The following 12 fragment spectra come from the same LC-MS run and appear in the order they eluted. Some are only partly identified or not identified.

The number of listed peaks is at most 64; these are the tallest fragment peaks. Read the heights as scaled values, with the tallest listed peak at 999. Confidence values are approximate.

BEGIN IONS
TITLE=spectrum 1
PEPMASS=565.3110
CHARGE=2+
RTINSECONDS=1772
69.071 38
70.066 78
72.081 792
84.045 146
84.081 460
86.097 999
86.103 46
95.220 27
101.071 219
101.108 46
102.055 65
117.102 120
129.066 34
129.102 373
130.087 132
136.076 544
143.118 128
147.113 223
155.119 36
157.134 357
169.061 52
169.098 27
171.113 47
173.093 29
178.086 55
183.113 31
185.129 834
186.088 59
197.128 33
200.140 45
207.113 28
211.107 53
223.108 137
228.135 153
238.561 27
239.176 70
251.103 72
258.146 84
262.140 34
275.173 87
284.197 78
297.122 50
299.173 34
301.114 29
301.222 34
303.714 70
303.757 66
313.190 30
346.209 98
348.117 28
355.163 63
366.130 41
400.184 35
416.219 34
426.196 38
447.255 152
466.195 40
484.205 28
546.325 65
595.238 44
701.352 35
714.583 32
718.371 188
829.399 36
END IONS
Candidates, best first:
1) IAVQGDVTAQK (0.90)
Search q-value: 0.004
Fragment ions: 86.097 immonium L/I; 185.129 b2; 72.081 immonium V; 84.081 immonium K-NH3; 129.102 y1-H2O; 157.134 a2; 147.113 y1; 101.071 immonium Q; 718.371 y7; 228.135 int. VQ; 447.255 y4; 84.045 immonium Q-NH3; 130.087 y1-NH3; 143.118 int. AV-CO; 346.209 y3; 275.173 y2; 258.146 y2-NH3; 284.197 b3; 546.325 y5; 186.088 int. QG; 171.113 int. AV; 101.108 immonium K; 200.140 int. VQ-CO; 829.399 y8-NH3; 400.184 int. VQGD; 701.352 y7-NH3; 299.173 int. AVQ; 301.114 int. QGD; 173.093 int. TA

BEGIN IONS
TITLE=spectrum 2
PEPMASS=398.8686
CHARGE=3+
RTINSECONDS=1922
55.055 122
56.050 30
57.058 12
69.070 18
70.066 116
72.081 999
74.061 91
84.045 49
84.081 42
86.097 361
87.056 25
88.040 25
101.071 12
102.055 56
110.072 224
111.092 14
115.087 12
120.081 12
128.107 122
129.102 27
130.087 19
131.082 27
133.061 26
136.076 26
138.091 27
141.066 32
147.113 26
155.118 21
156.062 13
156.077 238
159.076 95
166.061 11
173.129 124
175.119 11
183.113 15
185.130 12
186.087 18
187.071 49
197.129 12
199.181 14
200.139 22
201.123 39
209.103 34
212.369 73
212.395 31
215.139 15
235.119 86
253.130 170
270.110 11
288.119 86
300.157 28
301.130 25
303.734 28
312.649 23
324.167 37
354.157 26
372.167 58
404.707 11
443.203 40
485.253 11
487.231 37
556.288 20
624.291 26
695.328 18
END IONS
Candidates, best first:
1) VTGEIAHYAPH (0.99)
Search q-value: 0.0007
Fragment ions: 72.081 immonium V; 86.097 immonium L/I; 156.077 y1; 110.072 immonium H; 253.130 y2; 173.129 a2; 70.066 immonium P; 159.076 int. TG; 74.061 immonium T; 235.119 y2-H2O; 288.119 int. TGE; 372.167 int. AHY; 102.055 immonium E; 187.071 int. GE; 84.045 immonium E-H2O; 443.203 int. AHYA; 201.123 b2; 487.231 y4; 324.167 y3; 209.103 int. AH; 141.066 int. TG-H2O; 300.157 int. GEI; 131.082 int. TG-CO; 136.076 immonium Y; 624.291 y5; 301.130 int. HY; 312.649 y5²⁺; 695.328 y6; 183.113 b2-H2O; 185.130 int. IA; 270.110 int. TGE-H2O; 485.253 int. IAHY; 404.707 y7²⁺

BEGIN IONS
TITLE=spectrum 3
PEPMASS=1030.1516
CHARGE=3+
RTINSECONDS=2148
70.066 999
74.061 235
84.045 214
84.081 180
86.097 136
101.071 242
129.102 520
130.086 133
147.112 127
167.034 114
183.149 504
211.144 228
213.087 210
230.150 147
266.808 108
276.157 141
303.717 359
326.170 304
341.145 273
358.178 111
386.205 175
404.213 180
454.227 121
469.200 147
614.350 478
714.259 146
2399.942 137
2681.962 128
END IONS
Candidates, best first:
1) TKENETTNPDQQTSTPLDGATDEPIQEK as its M+1 isotope (0.55)
Fragment ions: 70.066 immonium P; 129.102 y1-H2O; 183.149 int. PL-CO; 614.350 y5; 326.170 int. PLD; 341.145 int. PDQ; 101.071 immonium Q; 74.061 y1²⁺; 211.144 int. PL; 84.045 immonium E-H2O; 213.087 int. PD; 404.213 y3; 84.081 immonium K-NH3; 386.205 y3-H2O; 469.200 int. PDQQ; 230.150 b2; 276.157 y2; 86.097 immonium L/I; 130.086 y1-NH3; 147.112 y1; 454.227 int. PLDGA

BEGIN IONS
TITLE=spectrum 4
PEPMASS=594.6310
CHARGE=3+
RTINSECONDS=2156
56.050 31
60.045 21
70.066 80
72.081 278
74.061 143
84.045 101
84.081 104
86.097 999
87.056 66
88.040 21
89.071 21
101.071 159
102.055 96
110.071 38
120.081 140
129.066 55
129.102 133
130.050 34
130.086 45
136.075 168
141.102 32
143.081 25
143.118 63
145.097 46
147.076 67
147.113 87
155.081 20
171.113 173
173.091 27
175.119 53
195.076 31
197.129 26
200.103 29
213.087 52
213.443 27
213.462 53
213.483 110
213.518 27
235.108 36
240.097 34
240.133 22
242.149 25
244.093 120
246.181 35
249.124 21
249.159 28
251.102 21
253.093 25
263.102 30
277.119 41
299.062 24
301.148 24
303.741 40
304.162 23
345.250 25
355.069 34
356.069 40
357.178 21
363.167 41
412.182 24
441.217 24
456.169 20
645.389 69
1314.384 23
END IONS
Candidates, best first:
1) QQTDYETAAQGSGVVVK as its M+1 isotope (0.75)
Fragment ions: 72.081 immonium V; 136.075 immonium Y; 101.071 a1; 74.061 y1²⁺; 129.102 y1-H2O; 84.081 immonium K-NH3; 84.045 immonium E-H2O; 102.055 immonium E; 147.113 y1; 645.389 y7; 130.086 y1-NH3; 246.181 y2; 240.097 b2-NH3; 345.250 y3; 301.148 int. GSGV; 88.040 immonium D; 60.045 immonium S; 456.169 b4-NH3

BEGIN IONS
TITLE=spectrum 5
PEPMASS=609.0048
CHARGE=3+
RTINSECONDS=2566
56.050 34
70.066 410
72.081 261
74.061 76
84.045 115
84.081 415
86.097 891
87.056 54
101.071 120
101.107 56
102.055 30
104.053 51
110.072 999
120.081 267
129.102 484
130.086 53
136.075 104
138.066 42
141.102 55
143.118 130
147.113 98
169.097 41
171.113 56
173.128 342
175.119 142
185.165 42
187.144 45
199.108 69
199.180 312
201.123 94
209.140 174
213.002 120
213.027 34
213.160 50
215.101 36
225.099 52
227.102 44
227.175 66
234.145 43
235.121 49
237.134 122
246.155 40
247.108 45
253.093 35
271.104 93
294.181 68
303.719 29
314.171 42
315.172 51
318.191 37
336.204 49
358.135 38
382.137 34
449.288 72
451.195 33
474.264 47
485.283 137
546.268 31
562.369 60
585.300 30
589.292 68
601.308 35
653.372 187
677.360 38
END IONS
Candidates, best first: unknown

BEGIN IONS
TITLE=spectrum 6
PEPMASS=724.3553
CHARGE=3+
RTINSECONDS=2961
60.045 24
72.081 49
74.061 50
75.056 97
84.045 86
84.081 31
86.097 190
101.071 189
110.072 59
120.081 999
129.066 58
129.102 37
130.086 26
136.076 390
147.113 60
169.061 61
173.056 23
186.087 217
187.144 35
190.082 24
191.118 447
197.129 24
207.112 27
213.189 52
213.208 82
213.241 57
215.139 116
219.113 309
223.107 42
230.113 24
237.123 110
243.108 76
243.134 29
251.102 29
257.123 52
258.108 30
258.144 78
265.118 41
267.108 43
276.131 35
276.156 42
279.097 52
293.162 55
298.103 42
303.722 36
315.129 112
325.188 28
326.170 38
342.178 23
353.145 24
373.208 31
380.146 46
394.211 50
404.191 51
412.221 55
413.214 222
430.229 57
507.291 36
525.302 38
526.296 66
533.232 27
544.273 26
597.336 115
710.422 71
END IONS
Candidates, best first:
1) FAGQELTYDGQSYLALHEK as its M+1 isotope (0.99)
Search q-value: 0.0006
Fragment ions: 120.081 immonium F; 191.118 a2; 136.076 immonium Y; 219.113 b2; 413.214 y3; 186.087 int. GQ; 86.097 immonium L/I; 101.071 immonium Q; 215.139 int. LT; 597.336 y5; 315.129 int. GQE; 237.123 int. TY-CO; 84.045 immonium E-H2O; 258.144 y2-H2O; 710.422 y6; 526.296 y4; 147.113 y1; 110.072 immonium H; 129.066 int. AG; 279.097 int. YD; 257.123 int. AGQ; 404.191 b4; 74.061 y1²⁺; 380.146 int. TYD; 267.108 int. HE; 276.156 y2; 223.107 int. SY-CO; 265.118 int. TY; 129.102 y1-H2O; 187.144 int. LT-CO; 276.131 b3; 84.081 immonium K-NH3; 258.108 int. QE; 251.102 int. SY; 243.134 int. EL; 207.112 y3²⁺; 533.232 b5; 130.086 y1-NH3; 230.113 int. QE-CO; 197.129 int. LT-H2O; 60.045 immonium S; 173.056 int. DG

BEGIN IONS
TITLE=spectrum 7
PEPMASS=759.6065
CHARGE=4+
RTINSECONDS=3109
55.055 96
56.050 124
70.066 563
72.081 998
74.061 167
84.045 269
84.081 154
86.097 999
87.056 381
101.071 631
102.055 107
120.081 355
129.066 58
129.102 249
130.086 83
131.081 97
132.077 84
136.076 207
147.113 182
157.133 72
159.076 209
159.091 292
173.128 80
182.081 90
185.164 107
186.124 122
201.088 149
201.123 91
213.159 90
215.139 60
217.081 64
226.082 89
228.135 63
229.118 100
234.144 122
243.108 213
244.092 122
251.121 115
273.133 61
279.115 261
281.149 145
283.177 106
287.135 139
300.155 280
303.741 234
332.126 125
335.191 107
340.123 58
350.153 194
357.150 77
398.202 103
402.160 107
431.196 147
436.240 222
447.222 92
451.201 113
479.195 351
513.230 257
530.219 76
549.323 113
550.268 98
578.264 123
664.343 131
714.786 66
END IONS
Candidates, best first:
1) TGQDQSLNQNVPGKDDPFENWDITTSK as its M+1 isotope (0.85)
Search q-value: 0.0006
Fragment ions: 86.097 immonium L/I; 72.081 immonium V; 101.071 immonium Q; 70.066 immonium P; 87.056 immonium N; 120.081 immonium F; 84.045 immonium E-H2O; 513.230 int. PGKDD; 129.102 y1-H2O; 436.240 y4; 243.108 int. NQ; 159.076 b2; 147.113 y1; 74.061 y1²⁺; 84.081 immonium K-NH3; 287.135 b3; 234.144 y2; 186.124 int. GK; 244.092 int. QD; 549.323 y5; 402.160 b4; 102.055 immonium E; 335.191 y3; 283.177 int. PGK; 398.202 int. PGKD; 229.118 int. DI; 131.081 a2; 201.123 int. SL; 130.086 y1-NH3; 173.128 int. SL-CO; 357.150 int. NQN; 530.219 b5; 228.135 int. LN; 215.139 int. IT

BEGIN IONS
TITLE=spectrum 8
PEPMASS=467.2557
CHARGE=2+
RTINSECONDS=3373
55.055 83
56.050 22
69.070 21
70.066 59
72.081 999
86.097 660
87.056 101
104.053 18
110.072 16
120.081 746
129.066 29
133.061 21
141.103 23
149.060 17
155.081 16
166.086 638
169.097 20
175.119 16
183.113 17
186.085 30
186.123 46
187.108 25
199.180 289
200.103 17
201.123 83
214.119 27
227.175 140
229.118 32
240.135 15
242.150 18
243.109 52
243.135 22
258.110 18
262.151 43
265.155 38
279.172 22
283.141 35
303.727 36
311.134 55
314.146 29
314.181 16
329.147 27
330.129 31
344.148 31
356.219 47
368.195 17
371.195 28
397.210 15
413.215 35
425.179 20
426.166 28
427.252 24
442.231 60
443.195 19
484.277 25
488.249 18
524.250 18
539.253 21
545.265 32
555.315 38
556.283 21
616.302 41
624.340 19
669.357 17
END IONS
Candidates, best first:
1) LIEAGANVF (0.99)
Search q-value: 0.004
Fragment ions: 72.081 immonium V; 120.081 immonium F; 86.097 immonium L/I; 166.086 y1; 199.180 a2; 227.175 b2; 87.056 immonium N; 243.109 int. GAN; 356.219 b3; 186.123 int. NV-CO; 265.155 y2; 555.315 b6; 186.085 int. AN; 314.146 int. AGAN; 129.066 int. AG; 371.195 int. IEAG; 329.147 int. EAGA; 214.119 int. NV; 484.277 b5; 427.252 b4; 243.135 int. IE; 258.110 int. EAG; 669.357 b7; 200.103 int. AGA

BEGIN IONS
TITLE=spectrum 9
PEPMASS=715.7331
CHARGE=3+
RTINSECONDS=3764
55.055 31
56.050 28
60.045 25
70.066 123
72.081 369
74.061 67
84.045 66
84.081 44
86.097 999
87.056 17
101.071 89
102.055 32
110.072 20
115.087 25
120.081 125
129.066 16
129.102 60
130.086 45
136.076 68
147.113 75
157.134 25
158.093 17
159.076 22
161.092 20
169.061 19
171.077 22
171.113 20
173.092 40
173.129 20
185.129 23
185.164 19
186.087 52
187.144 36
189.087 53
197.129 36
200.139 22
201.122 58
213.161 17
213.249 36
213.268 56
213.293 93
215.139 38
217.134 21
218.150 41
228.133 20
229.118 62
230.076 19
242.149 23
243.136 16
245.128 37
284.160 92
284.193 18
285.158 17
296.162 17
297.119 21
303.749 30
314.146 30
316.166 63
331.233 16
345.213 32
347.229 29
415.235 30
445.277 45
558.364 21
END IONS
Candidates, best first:
1) TSLPFAVGQQLAASSQINLAK as its M+1 isotope (0.55)
Fragment ions: 86.097 immonium L/I; 72.081 immonium V; 120.081 immonium F; 70.066 immonium P; 284.160 b3-H2O; 101.071 immonium Q; 147.113 y1; 74.061 y1²⁺; 84.045 immonium Q-NH3; 316.166 int. PFA; 129.102 y1-H2O; 201.122 y2-NH3; 189.087 b2; 186.087 int. GQ; 445.277 y4; 130.086 y1-NH3; 84.081 immonium K-NH3; 218.150 y2; 245.128 int. PF; 415.235 int. PFAV; 314.146 int. GQQ; 157.134 int. LA-CO; 60.045 immonium S; 185.129 int. LA; 242.149 int. QL; 159.076 int. AS; 171.077 b2-H2O; 200.139 y2-H2O; 217.134 int. PF-CO; 558.364 y5; 171.113 int. AV; 228.133 int. IN; 161.092 a2; 87.056 immonium N; 158.093 int. GQ-CO; 285.158 int. VGQ; 331.233 y3

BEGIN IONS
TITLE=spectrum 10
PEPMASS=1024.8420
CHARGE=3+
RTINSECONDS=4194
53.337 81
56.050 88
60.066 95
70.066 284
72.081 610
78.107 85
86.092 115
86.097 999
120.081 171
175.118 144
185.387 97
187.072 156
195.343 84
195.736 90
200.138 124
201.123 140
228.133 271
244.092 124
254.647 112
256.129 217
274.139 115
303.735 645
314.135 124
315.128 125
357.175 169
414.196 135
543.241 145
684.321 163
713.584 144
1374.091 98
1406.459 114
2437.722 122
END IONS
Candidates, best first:
1) ADINEAVTVQSPTDTLALTFQATGSTTYR as its M+1 isotope (0.50)
2) ADINEAVTVQSPTDTLALTFQ(deam)ATGSTTYR (0.05)
3) ADINEAVTVQ(deam)SPTDTLALTFQATGSTTYR (0.05)
A deamidated peptide is hard to tell from a heavier isotope of the unmodified one.
Fragment ions (top candidate): 86.097 immonium L/I; 72.081 immonium V; 70.066 immonium P; 228.133 int. IN; 120.081 immonium F; 357.175 int. INE; 684.321 y6; 187.072 b2; 543.241 b5; 175.118 y1; 201.123 int. VT; 414.196 b4; 315.128 int. NEA; 314.135 int. PTD; 244.092 int. NE; 200.138 int. IN-CO

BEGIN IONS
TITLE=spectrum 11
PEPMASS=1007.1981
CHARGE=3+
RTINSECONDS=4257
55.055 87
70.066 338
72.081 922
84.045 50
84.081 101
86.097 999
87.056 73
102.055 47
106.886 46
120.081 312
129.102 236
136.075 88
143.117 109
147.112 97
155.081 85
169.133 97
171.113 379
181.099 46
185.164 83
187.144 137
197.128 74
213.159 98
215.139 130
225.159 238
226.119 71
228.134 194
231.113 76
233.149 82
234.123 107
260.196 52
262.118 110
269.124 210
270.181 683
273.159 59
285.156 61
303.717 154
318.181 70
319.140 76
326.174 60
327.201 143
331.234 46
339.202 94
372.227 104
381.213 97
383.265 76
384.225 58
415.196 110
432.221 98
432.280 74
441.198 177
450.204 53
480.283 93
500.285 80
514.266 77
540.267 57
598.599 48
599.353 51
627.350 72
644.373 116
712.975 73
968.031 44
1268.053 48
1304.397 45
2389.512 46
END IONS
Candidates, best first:
1) GLVLNFPGNPTGVTYDEEELKELATAIK as its M+1 isotope (0.90)
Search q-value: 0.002
Fragment ions: 86.097 immonium L/I; 72.081 immonium V; 270.181 b3; 171.113 b2; 70.066 immonium P; 120.081 immonium F; 129.102 y1-H2O; 269.124 int. PGN; 228.134 int. LN; 327.201 int. VLN; 644.373 b6; 262.118 int. NF; 143.117 a2; 234.123 int. NF-CO; 84.081 immonium K-NH3; 213.159 int. LV; 147.112 y1; 480.283 b5-NH3; 136.075 immonium Y; 155.081 int. PG; 185.164 int. LV-CO; 383.265 b4; 432.280 y4; 87.056 immonium N; 627.350 b6-NH3; 260.196 y2; 84.045 immonium E-H2O; 102.055 immonium E; 331.234 y3

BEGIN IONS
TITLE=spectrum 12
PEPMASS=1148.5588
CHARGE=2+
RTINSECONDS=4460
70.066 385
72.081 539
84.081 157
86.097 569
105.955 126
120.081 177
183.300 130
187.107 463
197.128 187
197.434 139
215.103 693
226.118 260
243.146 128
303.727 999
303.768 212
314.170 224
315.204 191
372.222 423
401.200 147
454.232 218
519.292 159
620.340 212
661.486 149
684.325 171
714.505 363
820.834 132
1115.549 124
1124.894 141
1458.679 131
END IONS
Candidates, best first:
1) DVVSAETMVEDDVTALTFGPAK as its M+1 isotope (0.90)
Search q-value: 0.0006
Fragment ions: 215.103 b2; 86.097 immonium L/I; 72.081 immonium V; 187.107 a2; 372.222 y4; 70.066 immonium P; 226.118 int. GPA; 314.170 b3; 454.232 b5-H2O; 620.340 y6; 315.204 y3; 120.081 immonium F; 684.325 b7-H2O; 519.292 y5; 84.081 immonium K-NH3; 401.200 b4

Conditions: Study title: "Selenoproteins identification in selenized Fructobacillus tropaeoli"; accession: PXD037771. The specimen is from Fructobacillus tropaeoli. The study examines how the lactic acid bacterium Fructobacillus tropaeoli CRL 2034 makes selenoproteins. Cells were grown with 0 or 5 ppm selenium, and their cell-free extracts were separated by size-exclusion chromatography with selenium detection by ICP-MS. The main selenium peak was then digested and analysed by shotgun proteomics. The protein sample was treated with trypsin for digestion. Acquisition details: instrument Q Exactive HF, fragmentation HCD.